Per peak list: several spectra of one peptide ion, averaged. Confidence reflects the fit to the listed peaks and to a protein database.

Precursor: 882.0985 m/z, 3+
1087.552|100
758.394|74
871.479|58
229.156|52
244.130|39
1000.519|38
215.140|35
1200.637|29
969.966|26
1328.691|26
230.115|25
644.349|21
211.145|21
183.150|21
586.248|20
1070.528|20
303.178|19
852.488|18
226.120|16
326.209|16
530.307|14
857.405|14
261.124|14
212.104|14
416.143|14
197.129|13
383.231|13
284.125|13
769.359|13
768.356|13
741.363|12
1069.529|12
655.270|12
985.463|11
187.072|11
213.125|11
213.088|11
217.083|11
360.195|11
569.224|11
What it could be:
1. N(+0.98)ANDGISLAQTTEGALSEINNNLQR 0.80
2. NAN(+0.98)DGISLAQTTEGALSEINNNLQR 0.15
Too few site-determining ions to place the modification firmly.
Annotation (top candidate):
- y(2), 303.18
- y(4), 530.31
- y(5), 644.35
- y(6), 758.39
- y(7), 871.48
- y(8), 1000.52
- y(9), 1087.55
- y(10), 1200.64
- y(12), 1328.69
- b(2), 187.07
- b(4), 416.14
- b(6), 586.25
- b(9), 857.41
- b(10), 985.46
- y(6)-NH3, 741.36
- y(9)-NH3, 1070.53
- b(6)-NH3, 569.22
- b(7)-H2O, 655.27
- b(8)-H2O, 768.36
- int(QT-H2O), 212.10
- int(SE), 217.08
- int(QT), 230.12

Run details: Sample: Escherichia coli. Dissociation method: HCD.